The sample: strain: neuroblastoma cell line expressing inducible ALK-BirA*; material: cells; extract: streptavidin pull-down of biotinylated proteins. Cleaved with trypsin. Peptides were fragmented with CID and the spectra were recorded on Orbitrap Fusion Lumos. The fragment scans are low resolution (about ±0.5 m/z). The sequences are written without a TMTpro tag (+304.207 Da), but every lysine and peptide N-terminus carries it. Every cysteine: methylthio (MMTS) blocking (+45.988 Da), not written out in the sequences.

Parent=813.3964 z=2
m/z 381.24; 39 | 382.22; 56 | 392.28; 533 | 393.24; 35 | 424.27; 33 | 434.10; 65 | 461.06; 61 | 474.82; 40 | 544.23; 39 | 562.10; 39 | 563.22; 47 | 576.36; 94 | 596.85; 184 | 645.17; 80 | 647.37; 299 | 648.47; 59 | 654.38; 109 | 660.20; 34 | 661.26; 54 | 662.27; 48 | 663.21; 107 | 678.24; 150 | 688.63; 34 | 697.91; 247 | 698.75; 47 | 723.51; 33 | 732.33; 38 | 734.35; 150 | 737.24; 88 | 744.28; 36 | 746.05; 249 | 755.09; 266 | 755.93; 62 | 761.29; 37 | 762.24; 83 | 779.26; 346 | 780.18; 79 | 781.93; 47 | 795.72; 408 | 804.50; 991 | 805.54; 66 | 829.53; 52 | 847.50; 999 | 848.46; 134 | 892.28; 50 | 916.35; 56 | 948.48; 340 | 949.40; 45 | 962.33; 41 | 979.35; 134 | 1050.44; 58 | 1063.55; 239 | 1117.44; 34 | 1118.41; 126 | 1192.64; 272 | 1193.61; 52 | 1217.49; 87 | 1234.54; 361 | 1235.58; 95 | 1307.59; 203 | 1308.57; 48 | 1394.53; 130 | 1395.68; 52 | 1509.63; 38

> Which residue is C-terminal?
V, that is, valine.

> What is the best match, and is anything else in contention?
SPSASITDEDSNV
Probability: 99%

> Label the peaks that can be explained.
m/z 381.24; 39 [none] | 382.22; 56 [none] | 392.28; 533 [b(1)] | 393.24; 35 [b(1) isotope] | 424.27; 33 [none] | 434.10; 65 [y(4)] | 461.06; 61 [none] | 474.82; 40 [none] | 544.23; 39 [none] | 562.10; 39 [none] | 563.22; 47 [y(5)] | 576.36; 94 [b(3)] | 596.85; 184 [none] | 645.17; 80 [none] | 647.37; 299 [b(4)] | 648.47; 59 [b(4) isotope] | 654.38; 109 [none] | 660.20; 34 [y(6)-H2O] | 661.26; 54 [y(6)-NH3] | 662.27; 48 [none] | 663.21; 107 [none] | 678.24; 150 [y(6)] | 688.63; 34 [none] | 697.91; 247 [none] | 698.75; 47 [none] | 723.51; 33 [none] | 732.33; 38 [none] | 734.35; 150 [b(5)] | 737.24; 88 [none] | 744.28; 36 [none] | 746.05; 249 [none] | 755.09; 266 [none] | 755.93; 62 [none] | 761.29; 37 [y(7)-H2O] | 762.24; 83 [y(7)-NH3] | 779.26; 346 [y(7)] | 780.18; 79 [y(7) isotope] | 781.93; 47 [none] | 795.72; 408 [none] | 804.50; 991 [precursor-H2O++] | 805.54; 66 [none] | 829.53; 52 [b(6)-H2O] | 847.50; 999 [b(6)] | 848.46; 134 [b(6) isotope] | 892.28; 50 [y(8)] | 916.35; 56 [none] | 948.48; 340 [b(7)] | 949.40; 45 [b(7) isotope] | 962.33; 41 [y(9)-NH3] | 979.35; 134 [y(9)] | 1050.44; 58 [y(10)] | 1063.55; 239 [b(8)] | 1117.44; 34 [none] | 1118.41; 126 [none] | 1192.64; 272 [b(9)] | 1193.61; 52 [b(9) isotope] | 1217.49; 87 [y(12)-NH3] | 1234.54; 361 [y(12)] | 1235.58; 95 [y(12) isotope] | 1307.59; 203 [b(10)] | 1308.57; 48 [b(10) isotope] | 1394.53; 130 [b(11)] | 1395.68; 52 [b(11) isotope] | 1509.63; 38 [none]

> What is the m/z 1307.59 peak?
m/z 1307.59 is assigned as b(10), that is, the first 10 residues (SPSASITDED), charge 1+.

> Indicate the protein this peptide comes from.
Liprin-beta-1 (PPFIBP1, Q86W92), residues 999 to 1011.

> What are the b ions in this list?
b1, b3, b4, b5, b6, b7, b8, b9, b10 and b11.